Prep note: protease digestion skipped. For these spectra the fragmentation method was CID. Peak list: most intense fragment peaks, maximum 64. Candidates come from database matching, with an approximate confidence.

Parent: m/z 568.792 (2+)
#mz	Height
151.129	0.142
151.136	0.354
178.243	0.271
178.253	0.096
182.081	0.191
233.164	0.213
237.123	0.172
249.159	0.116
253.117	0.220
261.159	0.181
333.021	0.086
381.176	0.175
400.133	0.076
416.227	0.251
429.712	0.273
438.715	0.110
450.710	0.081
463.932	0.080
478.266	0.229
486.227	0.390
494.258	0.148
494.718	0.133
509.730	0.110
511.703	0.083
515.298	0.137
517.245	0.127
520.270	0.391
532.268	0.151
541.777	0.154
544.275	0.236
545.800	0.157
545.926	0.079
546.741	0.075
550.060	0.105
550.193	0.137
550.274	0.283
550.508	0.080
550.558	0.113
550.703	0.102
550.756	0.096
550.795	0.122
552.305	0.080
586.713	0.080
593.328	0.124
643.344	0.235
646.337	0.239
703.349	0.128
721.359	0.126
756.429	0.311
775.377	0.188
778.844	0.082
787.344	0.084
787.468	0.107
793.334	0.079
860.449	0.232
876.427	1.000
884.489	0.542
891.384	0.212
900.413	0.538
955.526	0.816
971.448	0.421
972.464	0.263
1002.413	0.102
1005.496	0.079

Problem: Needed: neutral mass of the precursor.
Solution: In daltons, 1135.569, from (m/z − 1.00728) × 2.

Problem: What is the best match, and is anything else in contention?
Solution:
#1 FLTEMVHFI - 0.99

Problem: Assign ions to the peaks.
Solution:
416.227 y3
515.298 y4
646.337 y5
775.377 y6
876.427 y7
438.715 y7(2+)
261.159 b2
721.359 b6
429.712 b7(2+)
1005.496 b8
703.349 b6-18
233.164 a2
Likely also present: FPEGLVIQAY [z=2] - y1 182.081, y2 253.117, y3 381.176, y4 494.258, b5 544.275, y5 593.328, b6 643.344, b7 756.429, b8 884.489, b9 955.526